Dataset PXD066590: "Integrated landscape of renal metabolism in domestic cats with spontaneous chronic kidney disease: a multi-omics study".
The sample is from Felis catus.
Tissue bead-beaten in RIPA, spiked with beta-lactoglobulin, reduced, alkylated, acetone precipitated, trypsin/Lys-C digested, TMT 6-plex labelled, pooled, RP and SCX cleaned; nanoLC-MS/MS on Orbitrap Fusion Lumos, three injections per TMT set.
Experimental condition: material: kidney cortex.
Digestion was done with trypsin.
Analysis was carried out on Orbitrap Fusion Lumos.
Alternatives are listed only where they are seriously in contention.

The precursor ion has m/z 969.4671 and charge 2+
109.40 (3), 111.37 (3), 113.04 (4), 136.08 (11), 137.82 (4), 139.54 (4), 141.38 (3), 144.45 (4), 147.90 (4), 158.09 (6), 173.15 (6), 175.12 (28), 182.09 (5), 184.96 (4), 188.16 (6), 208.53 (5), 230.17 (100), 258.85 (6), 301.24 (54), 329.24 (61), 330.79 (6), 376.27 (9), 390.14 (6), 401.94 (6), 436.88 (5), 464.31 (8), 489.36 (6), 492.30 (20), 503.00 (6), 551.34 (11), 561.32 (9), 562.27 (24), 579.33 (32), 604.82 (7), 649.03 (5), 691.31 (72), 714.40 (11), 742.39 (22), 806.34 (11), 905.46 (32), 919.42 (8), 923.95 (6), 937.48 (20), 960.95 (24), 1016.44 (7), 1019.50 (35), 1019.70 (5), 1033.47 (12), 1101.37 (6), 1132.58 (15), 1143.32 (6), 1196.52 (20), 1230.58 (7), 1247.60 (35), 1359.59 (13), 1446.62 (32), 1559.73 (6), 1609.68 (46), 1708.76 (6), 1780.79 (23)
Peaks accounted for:
mz,ion
136.08,immonium Y
158.09,y1-17
175.12,y1
230.17,intact tag
301.24,a1
329.24,b1
464.31,a2
492.30,b2
551.34,a3
561.32,b3-18
562.27,y4
579.33,b3
691.31,y5
714.40,a4
742.39,b4
806.34,y6
905.46,b5
919.42,y7
960.95,precursor-17^2
1016.44,y8-17
1019.50,b6
1033.47,y8
1132.58,b7
1196.52,y9
1230.58,b8-17
1247.60,b8
1359.59,y10
1446.62,y11
1609.68,y12
Match: [TMT6plex]-VYSYYNLDENC[Carbamidomethyl]IR
Reliability: confident
Theoretical neutral mass: 1936.9192 Da; Error: +0.2 ppm; Backbone bonds with an ion: 10 of 12; Source protein: Complement C3 (C3, A0ABI8ASK7); Taxon: Felis catus; Measured neutral mass: 1936.920 Da